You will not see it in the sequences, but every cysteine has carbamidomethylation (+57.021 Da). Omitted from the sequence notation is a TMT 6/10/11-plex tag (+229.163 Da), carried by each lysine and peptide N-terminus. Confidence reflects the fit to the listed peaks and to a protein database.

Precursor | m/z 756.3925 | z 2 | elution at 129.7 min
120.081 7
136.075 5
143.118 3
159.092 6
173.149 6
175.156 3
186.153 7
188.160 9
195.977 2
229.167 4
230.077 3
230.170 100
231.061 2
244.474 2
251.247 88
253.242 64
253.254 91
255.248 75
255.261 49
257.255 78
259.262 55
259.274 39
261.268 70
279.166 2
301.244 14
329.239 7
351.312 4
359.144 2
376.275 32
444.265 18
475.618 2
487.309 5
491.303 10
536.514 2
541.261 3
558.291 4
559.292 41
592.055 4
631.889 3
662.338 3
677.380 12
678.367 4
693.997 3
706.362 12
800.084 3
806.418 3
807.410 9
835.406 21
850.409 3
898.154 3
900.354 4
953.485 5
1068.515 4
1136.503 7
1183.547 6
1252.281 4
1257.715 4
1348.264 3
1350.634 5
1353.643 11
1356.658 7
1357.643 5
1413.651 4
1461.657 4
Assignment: VDDFEWDK
Conf.: confident
Theoretical neutral mass: 1510.7710 Da
Matched intensity: 30%
Backbone bonds with an ion: 7 of 7
Precursor neutral mass: 1510.770 Da
Order not shown by the fragments: none
Peaks accounted for:
  376.275 y(1)
  491.303 y(2)
  677.380 y(3)
  806.418 y(4)
  953.485 y(5)
  1068.515 y(6)
  1183.547 y(7)
  329.239 b(1)
  444.265 b(2)
  559.292 b(3)
  706.362 b(4)
  835.406 b(5)
  1136.503 b(7)
  301.244 a(1)
  678.367 a(4)
  807.410 a(5)
  120.081 immonium F
  159.092 immonium W
  230.170 whole tag

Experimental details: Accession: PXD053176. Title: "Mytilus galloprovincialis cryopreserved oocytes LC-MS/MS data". The sample was taken from Mytilus galloprovincialis. Sample details: material: oocytes; multiplexed conditions: seawater control, DMSO 1.5 M, ethylene glycol 1.5 M, each cryoprotectant with flash freezing or monitored slow freezing; fraction: 3. Digest: trypsin. The peptides were measured on LTQ Orbitrap Elite.